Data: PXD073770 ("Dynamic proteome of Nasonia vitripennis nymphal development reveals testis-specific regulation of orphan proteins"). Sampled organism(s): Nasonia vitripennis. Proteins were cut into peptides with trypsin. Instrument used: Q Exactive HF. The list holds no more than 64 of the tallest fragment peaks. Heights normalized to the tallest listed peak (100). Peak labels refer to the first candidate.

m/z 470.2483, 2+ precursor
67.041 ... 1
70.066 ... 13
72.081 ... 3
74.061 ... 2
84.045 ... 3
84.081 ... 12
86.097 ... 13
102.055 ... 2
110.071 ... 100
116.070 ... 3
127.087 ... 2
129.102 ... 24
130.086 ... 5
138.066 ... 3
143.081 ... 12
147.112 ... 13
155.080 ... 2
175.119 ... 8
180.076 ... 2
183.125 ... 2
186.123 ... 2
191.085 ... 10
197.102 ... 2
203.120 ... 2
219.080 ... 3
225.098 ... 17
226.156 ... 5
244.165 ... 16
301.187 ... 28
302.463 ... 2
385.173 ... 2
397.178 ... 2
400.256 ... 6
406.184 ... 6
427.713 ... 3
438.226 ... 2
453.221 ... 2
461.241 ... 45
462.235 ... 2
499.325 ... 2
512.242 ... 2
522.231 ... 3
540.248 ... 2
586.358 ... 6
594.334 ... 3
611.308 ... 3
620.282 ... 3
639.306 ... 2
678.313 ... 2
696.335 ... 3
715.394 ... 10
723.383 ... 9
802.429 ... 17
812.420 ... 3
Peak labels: 147.11 y1 +K, 244.17 y2 +P, 301.19 y3 +G, 400.26 y4 +V, 499.33 y5 +V, 586.36 y6 +S, 715.39 y7 +E, 802.43 y8 +S, 225.10 b2 +HS, 540.25 b5 +ESV, 639.31 b6 +V, 696.34 b7 +G, 129.10 y1-H2O, 130.09 y1-NH3, 226.16 y2-H2O, 522.23 b5-H2O, 678.31 b7-H2O, 197.10 a2, 512.24 a5, 461.24 p-H2O++, 127.09 int GP-CO, 155.08 int GP, 70.07 imm(P), 72.08 imm(V), 84.05 imm(E-H2O), 84.08 imm(K-NH3), 102.06 imm(E), 110.07 imm(H)
Peptide: HSESVVGPK [0.99]
Modified residues: none
Chemical formula: C40H66N12O14
Calculated mass: 938.4821 Da
Matched intensity: 77%
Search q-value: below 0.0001
Taxon: Nasonia vitripennis
Neutral mass: 938.482 Da